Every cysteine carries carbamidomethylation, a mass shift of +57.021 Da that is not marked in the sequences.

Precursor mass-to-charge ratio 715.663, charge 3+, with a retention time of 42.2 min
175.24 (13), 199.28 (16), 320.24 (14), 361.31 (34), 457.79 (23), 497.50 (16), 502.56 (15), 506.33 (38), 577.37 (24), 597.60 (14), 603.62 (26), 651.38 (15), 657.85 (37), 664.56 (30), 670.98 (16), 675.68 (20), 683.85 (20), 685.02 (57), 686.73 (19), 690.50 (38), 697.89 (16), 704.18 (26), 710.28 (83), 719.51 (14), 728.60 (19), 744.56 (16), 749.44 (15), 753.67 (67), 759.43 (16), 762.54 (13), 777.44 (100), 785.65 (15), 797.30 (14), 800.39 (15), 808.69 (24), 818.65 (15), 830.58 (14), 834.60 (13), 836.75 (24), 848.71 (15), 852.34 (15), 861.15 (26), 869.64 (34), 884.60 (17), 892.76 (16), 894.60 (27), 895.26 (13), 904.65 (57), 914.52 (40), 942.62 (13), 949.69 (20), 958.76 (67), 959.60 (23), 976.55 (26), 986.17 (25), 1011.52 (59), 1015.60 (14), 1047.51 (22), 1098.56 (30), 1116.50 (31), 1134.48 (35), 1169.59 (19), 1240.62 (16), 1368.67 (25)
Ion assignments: 361.31 [y2], 577.37 [y4], 690.50 [y5], 914.52 [y7], 457.79 [y7 2+], 1011.52 [y8], 506.33 [y8 2+], 1098.56 [y9], 1169.59 [y10], 1240.62 [y11], 753.67 [y14 2+], 861.15 [y16 2+], 904.65 [y17 2+], 603.62 [y17 3+], 834.60 [b8], 976.55 [b10], 1047.51 [b11], 1134.48 [b12], 728.60 [b15 2+], 744.56 [y14-H2O 2+], 808.69 [y15-H2O 2+], 320.24 [b3-H2O], 719.51 [b15-H2O 2+], 175.24 [y1 or b2], 657.85 [y18 3+ or b19 3+], 685.02 [y13 2+ or b14 2+], 759.43 [y6-H2O or b7-H2O], 777.44 [y6 or b7], 986.17 [b19 2+ or y18 2+], 1368.67 [b14 or y13]
Potential peptides:
1) SSYSSQHGAAASPHSLSEWR (99%)
PTMs: none
Monoisotopic mass: 2143.9671 Da
Matched intensity: 56%
Backbone bonds with an ion: 12 of 19
Protein's organism: Pogona vitticeps
Neutral mass: 2143.967 Da
Stretches of unproven order: S1-Y3, S5-Q6, H7-G8, H14-S15, S17-E18, W19-R20

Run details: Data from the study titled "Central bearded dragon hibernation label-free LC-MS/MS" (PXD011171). Sample from Pogona vitticeps. Proteins were cut into peptides with trypsin. Mass spectrometer: Orbitrap Fusion Lumos. Low-resolution MS/MS; allow 0.5 m/z on fragment masses.